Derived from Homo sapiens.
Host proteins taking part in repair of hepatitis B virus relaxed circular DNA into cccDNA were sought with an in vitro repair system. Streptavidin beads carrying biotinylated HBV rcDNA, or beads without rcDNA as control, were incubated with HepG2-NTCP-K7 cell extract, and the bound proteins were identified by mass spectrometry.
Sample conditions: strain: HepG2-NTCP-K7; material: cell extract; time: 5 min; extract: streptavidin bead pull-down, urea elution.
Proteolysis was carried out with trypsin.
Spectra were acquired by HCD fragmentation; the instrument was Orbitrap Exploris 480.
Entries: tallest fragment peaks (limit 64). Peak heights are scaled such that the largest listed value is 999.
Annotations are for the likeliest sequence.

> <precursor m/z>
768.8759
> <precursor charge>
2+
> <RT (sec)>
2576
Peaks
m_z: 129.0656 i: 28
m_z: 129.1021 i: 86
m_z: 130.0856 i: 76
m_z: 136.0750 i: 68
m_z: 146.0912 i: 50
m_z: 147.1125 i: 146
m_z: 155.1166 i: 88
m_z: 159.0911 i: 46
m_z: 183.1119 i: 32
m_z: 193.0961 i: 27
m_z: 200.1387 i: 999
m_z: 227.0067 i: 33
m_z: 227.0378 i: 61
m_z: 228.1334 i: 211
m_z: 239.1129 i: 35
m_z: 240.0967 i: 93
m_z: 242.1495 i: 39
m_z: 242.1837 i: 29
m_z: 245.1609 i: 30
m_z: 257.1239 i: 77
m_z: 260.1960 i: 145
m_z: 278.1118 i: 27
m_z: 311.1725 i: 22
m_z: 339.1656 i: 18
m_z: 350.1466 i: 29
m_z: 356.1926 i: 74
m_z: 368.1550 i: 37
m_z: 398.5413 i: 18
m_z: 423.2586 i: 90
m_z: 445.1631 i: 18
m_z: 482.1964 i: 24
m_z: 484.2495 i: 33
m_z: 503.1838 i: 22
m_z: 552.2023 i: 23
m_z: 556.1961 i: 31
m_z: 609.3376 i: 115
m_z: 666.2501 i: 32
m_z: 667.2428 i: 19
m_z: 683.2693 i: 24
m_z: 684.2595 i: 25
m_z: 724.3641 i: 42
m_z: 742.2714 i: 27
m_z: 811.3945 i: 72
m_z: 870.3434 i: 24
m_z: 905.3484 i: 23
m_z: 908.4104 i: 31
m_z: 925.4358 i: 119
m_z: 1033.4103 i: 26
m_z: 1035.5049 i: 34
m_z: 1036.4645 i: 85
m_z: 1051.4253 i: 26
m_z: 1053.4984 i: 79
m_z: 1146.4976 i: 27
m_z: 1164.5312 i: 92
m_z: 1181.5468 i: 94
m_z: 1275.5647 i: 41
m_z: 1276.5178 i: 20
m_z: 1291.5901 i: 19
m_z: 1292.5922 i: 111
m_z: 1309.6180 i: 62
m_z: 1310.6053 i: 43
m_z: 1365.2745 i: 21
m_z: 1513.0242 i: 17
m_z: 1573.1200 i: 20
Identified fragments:
147.1125 → y1
260.1960 → y2
423.2586 → y3
609.3376 → y4
724.3641 → y5
811.3945 → y6
925.4358 → y7
1053.4984 → y8
1181.5468 → y9
1309.6180 → y10
228.1334 → b2
356.1926 → b3
484.2495 → b4
129.1021 → y1-18
130.0856 → y1-17
242.1837 → y2-18
908.4104 → y7-17
1036.4645 → y8-17
1164.5312 → y9-17
1291.5901 → y10-18
1292.5922 → y10-17
339.1656 → b3-17
200.1387 → a2
242.1495 → int(LQ)
257.1239 → int(QQ)
350.1466 → int(WY)
445.1631 → int(QNSD)
503.1838 → int(NSDW)
136.0750 → immonium Y
159.0911 → immonium W
ID: [Carbamidomethyl]-GLQQQNSDWYLK
P(correct): 65%
Precursor neutral mass: 1535.737 Da